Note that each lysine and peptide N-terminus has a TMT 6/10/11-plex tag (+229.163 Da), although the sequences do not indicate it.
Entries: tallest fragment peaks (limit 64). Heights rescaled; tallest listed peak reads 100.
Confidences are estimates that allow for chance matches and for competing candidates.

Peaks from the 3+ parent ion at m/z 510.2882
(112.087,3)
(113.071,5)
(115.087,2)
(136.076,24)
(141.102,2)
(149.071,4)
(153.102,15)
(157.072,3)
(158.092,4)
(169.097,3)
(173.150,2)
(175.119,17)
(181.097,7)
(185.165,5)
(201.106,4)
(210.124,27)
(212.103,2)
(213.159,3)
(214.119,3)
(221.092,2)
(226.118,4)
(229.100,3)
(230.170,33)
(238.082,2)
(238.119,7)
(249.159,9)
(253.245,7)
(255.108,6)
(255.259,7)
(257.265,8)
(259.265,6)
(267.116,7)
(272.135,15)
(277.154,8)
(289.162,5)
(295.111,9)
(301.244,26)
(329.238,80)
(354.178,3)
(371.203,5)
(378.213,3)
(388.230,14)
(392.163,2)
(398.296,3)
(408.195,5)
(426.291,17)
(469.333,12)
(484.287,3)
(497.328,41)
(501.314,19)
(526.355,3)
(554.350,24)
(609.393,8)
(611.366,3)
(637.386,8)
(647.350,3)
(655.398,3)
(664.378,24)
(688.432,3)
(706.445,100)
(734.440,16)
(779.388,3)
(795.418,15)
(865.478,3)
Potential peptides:
1) VPAGT[Dehydrated]PMYLVNR - likely, 70%
Peaks accounted for:
112.087 immonium R-NH3
136.076 immonium Y
141.102 int(PA-CO)
153.102 int(T[Dehydrated]P-CO)
158.092 y1-NH3
169.097 int(PA)
175.119 y1
181.097 int(T[Dehydrated]P)
185.165 int(LV-CO)
201.106 int(PM-CO)
212.103 int(AGT[Dehydrated])
213.159 int(LV)
214.119 int(VN)
226.118 int(PAG)
229.100 int(PM)
230.170 tag ion
238.119 int(GT[Dehydrated]P)
249.159 int(YL-CO)
267.116 int(MY-CO)
272.135 y2-NH3
277.154 int(YL)
289.162 y2
295.111 int(MY)
301.244 a1
329.238 b1
371.203 y3-NH3
388.230 y3
392.163 int(PMY)
398.296 a2
408.195 int(MYL)
426.291 b2
469.333 a3
484.287 y4-NH3
497.328 b3
501.314 y4
526.355 a4
554.350 b4
609.393 a5
637.386 b5
647.350 y5-NH3
664.378 y5
706.445 a6
734.440 b6
795.418 y6
865.478 b7

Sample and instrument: The sample under study is from Lathyrus oleraceus subsp. oleraceus. Sample conditions: material: seed protein isolate. Peptides were generated by digestion with trypsin. The instrument was Q Exactive.